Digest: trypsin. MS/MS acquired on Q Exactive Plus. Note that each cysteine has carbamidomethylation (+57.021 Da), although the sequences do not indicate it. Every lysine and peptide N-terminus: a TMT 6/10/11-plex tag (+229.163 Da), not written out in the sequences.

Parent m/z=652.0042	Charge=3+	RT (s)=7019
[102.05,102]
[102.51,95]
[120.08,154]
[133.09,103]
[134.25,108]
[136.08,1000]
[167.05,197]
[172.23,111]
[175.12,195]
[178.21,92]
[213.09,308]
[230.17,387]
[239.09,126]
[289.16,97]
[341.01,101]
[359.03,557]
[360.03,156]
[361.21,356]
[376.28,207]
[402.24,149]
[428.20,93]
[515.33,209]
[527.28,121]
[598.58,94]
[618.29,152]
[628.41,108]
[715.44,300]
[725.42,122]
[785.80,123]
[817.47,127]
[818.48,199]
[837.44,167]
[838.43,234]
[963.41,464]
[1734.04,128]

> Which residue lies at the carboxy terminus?
Arginine, R.

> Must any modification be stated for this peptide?
None to report.

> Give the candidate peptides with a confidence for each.
- MPCTEDYLSLILNR	confident

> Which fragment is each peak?
* 102.05 = immonium E
* 136.08 = immonium Y
* 175.12 = y1
* 230.17 = tag ion
* 289.16 = y2
* 361.21 = b1
* 402.24 = y3
* 515.33 = y4
* 618.29 = b3
* 628.41 = y5
* 715.44 = y6
* 963.41 = b6

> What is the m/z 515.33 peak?
Ion: y4. m/z: 515.33. Corresponds to the last 4 residues (ILNR), charge 1+.

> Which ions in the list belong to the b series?
b1, b3 and b6.

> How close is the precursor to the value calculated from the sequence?
The theoretical value, m/z 652.0040, yields a relative error of +0.3 ppm.